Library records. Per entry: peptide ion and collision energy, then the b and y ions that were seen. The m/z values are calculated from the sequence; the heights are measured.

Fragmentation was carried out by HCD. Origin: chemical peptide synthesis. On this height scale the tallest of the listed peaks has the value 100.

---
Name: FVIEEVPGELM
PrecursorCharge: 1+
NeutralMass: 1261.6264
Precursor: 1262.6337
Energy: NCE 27
peakList:
  - [247.144, 5, "b(2)"]
  - [360.228, 3, "b(3)"]
  - [489.271, 6, "b(4)"]
  - [546.259, 100, "y(5)"]
  - [618.313, 28, "b(5)"]
  - [645.328, 10, "y(6)"]
  - [717.382, 18, "b(6)"]
  - [1000.499, 5, "b(9)"]
  - [1113.583, 3, "b(10)"]

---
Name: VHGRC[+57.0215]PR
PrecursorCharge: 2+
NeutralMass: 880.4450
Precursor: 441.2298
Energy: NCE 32
peakList:
  - [175.119, 85, "y(1)"]
  - [237.135, 81, "b(2)"]
  - [272.172, 21, "y(2)"]
  - [391.696, 100, "y(6)++"]
  - [450.257, 17, "b(4)"]

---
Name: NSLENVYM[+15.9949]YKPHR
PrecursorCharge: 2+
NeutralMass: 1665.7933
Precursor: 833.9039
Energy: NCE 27
peakList:
  - [175.119, 26, "y(1)"]
  - [202.082, 21, "b(2)"]
  - [315.166, 18, "b(3)"]
  - [409.231, 100, "y(3)"]
  - [657.320, 15, "b(6)"]
  - [700.389, 21, "y(5)"]
  - [733.366, 30, "y(11)++"]
  - [1010.488, 62, "y(7)"]
  - [1130.482, 15, "b(9)"]
  - [1223.599, 32, "y(9)"]
  - [1352.642, 33, "y(10)"]

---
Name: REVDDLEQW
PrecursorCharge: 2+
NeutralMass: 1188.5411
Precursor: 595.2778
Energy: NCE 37
peakList:
  - [205.097, 28, "y(1)"]
  - [286.151, 3, "b(2)"]
  - [333.156, 2, "y(2)"]
  - [385.219, 3, "b(3)"]
  - [500.246, 17, "b(4)"]
  - [615.273, 100, "b(5)"]
  - [728.357, 34, "b(6)"]
  - [857.400, 42, "b(7)"]
  - [985.458, 13, "b(8)"]

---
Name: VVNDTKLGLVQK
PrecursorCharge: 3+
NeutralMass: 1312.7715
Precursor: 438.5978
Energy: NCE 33
peakList:
  - [138.089, 1, "y(2)++"]
  - [147.113, 56, "y(1)"]
  - [199.144, 50, "b(2)"]
  - [244.166, 1, "y(4)++"]
  - [275.171, 52, "y(2)"]
  - [313.187, 3, "b(3)"]
  - [329.218, 1, "y(6)++"]
  - [374.240, 38, "y(3)"]
  - [393.266, 12, "y(7)++"]
  - [428.214, 3, "b(4)"]
  - [443.790, 39, "y(8)++"]
  - [470.777, 1, "b(9)++"]
  - [487.324, 11, "y(4)"]
  - [501.303, 23, "y(9)++"]
  - [529.262, 1, "b(5)"]
  - [544.345, 90, "y(5)"]
  - [558.325, 75, "y(10)++"]
  - [607.859, 31, "y(11)++"]
  - [657.429, 100, "y(6)"]
  - [785.524, 31, "y(7)"]
  - [827.462, 2, "b(8)"]
  - [886.572, 26, "y(8)"]
  - [940.546, 5, "b(9)"]
  - [1001.599, 14, "y(9)"]
  - [1115.642, 5, "y(10)"]

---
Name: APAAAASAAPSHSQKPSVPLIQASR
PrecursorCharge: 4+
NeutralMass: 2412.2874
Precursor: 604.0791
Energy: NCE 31
peakList:
  - [169.097, 50, "b(2)"]
  - [175.119, 12, "y(1)"]
  - [240.134, 43, "b(3)"]
  - [262.151, 3, "y(2)"]
  - [287.669, 4, "y(5)++"]
  - [311.171, 28, "b(4)"]
  - [333.188, 11, "y(3)"]
  - [382.208, 20, "b(5)"]
  - [392.737, 82, "y(7)++"]
  - [453.246, 17, "b(6)"]
  - [461.247, 33, "y(4)"]
  - [534.314, 4, "y(10)++"]
  - [540.278, 15, "b(7)"]
  - [543.950, 4, "b(18)+++"]
  - [574.331, 43, "y(5)"]
  - [576.301, 4, "b(19)+++"]
  - [577.988, 13, "y(16)+++"]
  - [601.667, 3, "y(17)+++"]
  - [611.315, 15, "b(8)"]
  - [613.995, 4, "b(20)+++"]
  - [625.346, 3, "y(18)+++"]
  - [654.357, 10, "y(19)+++"]
  - [673.844, 6, "b(15)++"]
  - [678.036, 10, "y(20)+++"]
  - [682.352, 10, "b(9)"]
  - [687.415, 18, "y(6)"]
  - [701.715, 10, "y(21)+++"]
  - [705.907, 4, "y(13)++"]
  - [725.394, 7, "y(22)+++"]
  - [749.073, 11, "y(23)+++"]
  - [774.436, 6, "y(14)++"]
  - [784.468, 100, "y(7)"]
  - [815.421, 7, "b(18)++"]
  - [817.952, 4, "y(15)++"]
  - [866.479, 48, "y(16)++"]
  - [901.997, 11, "y(17)++"]
  - [937.516, 12, "y(18)++"]
  - [981.032, 17, "y(19)++"]
  - [1016.550, 6, "y(20)++"]
  - [1067.621, 19, "y(10)"]